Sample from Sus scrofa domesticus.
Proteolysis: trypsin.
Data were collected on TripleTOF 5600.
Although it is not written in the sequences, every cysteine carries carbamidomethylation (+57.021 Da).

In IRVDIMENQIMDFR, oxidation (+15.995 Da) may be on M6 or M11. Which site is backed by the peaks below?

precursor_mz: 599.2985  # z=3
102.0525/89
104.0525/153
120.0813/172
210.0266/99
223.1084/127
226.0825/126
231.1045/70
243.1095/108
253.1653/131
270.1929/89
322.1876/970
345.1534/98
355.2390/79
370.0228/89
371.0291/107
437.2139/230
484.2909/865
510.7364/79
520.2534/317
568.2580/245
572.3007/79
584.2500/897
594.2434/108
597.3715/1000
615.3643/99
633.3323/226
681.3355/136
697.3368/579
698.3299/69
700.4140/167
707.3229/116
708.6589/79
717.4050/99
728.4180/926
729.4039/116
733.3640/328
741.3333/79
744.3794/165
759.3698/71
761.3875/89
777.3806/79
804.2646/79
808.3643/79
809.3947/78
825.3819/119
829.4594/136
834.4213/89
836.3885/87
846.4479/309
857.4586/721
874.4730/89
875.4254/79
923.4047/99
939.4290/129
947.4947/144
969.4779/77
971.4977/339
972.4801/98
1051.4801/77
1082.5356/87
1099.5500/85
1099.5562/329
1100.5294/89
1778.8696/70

y4 at 584.2500, b6 at 728.4180 and b7 at 857.4586: consistent with M11, not with M6. M11 bears the modification, and the peptide is IRVDIMENQIM(ox)DFR.

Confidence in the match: 0.99
Peak identities: 322.1876 (y2), 437.2139 (y3), 584.2500 (y4), 697.3368 (y5), 939.4290 (y7), 270.1929 (b2), 484.2909 (b4), 597.3715 (b5), 728.4180 (b6), 857.4586 (b7), 971.4977 (b8), 1099.5562 (b9), 520.2534 (y4-CH4SO), 633.3323 (y5-CH4SO), 808.3643 (y6-NH3), 253.1653 (b2-NH3), 1082.5356 (b9-NH3), 700.4140 (a6), 829.4594 (a7), 243.1095 (internal NQ), 104.0525 (M immonium), 120.0813 (F immonium)